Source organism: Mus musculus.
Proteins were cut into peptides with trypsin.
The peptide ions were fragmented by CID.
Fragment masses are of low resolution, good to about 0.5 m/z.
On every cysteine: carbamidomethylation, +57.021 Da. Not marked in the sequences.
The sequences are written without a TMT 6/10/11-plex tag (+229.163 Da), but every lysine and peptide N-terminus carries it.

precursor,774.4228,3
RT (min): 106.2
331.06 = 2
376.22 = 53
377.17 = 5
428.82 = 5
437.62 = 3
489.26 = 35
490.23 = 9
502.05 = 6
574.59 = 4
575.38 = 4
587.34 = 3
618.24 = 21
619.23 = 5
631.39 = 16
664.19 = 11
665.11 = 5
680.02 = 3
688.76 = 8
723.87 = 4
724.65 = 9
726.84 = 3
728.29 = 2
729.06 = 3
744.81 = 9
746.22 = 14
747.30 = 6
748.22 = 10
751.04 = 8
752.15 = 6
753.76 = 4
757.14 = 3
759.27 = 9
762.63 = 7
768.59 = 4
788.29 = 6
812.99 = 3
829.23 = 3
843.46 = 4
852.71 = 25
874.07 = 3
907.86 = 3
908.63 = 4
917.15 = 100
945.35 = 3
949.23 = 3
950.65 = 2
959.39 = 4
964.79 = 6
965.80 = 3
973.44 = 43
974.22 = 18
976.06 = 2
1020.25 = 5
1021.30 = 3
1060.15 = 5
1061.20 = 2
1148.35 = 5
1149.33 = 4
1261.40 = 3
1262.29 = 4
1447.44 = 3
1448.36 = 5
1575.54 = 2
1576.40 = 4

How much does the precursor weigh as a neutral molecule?
Multiplying (m/z − 1.00728) by 3 gives a neutral mass of 2320.247 Da.

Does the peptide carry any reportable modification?
Nope.

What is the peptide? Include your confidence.
TFWSPTAQLDAQQEIK
ID confidence: high, 99%

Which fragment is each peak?
376.22: y1; 489.26: y2; 618.24: y3; 746.22: y4; 437.62: y5^2; 945.35: y6; 587.34: y8^2; 829.23: y13^2; 331.06: b1; 664.19: b3; 949.23: b6; 1020.25: b7; 1148.35: b8; 574.59: b8^2; 1261.40: b9; 631.39: b9^2; 688.76: b10^2; 1447.44: b11; 724.65: b11^2; 1575.54: b12; 788.29: b12^2; 852.71: b13^2; 917.15: b14^2; 973.44: b15^2; 377.17: y1 13C; 490.23: y2 13C; 619.23: y3 13C; 665.11: b3 13C; 747.30: y4 13C; 1021.30: b7 13C; 1149.33: b8 13C

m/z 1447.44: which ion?
The m/z 1447.44 peak is b11, meaning the first 11 residues (TFWSPTAQLDA), charge 1+.

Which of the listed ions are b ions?
b1, b3, b6, b7, b8, b9, b10, b11, b12, b13, b14 and b15.

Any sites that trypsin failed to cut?
None were missed.

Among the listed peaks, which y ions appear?
y1, y2, y3, y4, y5, y6, y8 and y13.